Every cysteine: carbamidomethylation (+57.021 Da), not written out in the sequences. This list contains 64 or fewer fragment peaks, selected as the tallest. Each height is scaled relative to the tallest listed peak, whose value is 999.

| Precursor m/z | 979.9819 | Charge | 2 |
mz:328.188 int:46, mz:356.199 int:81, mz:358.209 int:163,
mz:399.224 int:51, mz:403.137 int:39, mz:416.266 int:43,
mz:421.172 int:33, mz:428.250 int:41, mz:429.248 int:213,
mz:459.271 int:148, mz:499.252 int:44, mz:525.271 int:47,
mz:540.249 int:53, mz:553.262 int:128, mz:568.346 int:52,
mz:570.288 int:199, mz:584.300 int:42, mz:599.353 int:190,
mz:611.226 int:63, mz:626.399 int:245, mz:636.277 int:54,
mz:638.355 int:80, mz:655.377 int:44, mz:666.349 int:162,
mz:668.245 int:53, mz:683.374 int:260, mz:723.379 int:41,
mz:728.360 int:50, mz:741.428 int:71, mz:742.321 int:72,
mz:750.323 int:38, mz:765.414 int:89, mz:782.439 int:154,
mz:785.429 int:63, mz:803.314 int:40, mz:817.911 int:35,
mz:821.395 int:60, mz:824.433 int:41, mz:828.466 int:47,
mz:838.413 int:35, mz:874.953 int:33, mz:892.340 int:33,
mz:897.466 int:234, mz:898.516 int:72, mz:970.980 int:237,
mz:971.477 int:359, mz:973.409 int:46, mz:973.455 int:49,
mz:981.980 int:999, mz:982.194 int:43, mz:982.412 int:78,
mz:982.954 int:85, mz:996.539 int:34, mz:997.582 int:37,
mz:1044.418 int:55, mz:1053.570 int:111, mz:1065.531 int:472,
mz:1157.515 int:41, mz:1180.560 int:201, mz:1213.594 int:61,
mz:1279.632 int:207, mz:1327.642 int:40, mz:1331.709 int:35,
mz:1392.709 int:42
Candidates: {"QPNCQGYNVLWGIAPNK": 0.90}
Calculated mass: 1957.9469 Da | Cleavages seen: 7 of 16 | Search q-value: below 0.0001 | Source protein: Possible xylosidase/arabinosidase-like protein (B3G489) | Protein positions: 512-528 | Measured neutral mass: 1957.949 Da | Residues whose order the peaks leave open: Q1-Q5, G6-N8, G12-I13, P15-K17
Peak identities:
971.477,parent-NH3^2
970.980,parent-H2O^2
429.248,y4
599.353,y6
358.209,y3
666.349,y12^2
898.516,y8
785.429,y7
611.226,b5-NH3
1044.418,b9-NH3
668.245,b6-NH3
1157.515,b10-NH3
403.137,NCQ internal
997.582,y9
1331.709,y12

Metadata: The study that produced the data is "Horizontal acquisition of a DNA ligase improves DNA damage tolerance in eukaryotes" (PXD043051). Sample source (organism): Adineta vaga. The proteins had been digested by trypsin. The mass spectrometer used for acquisition was timsTOF Pro.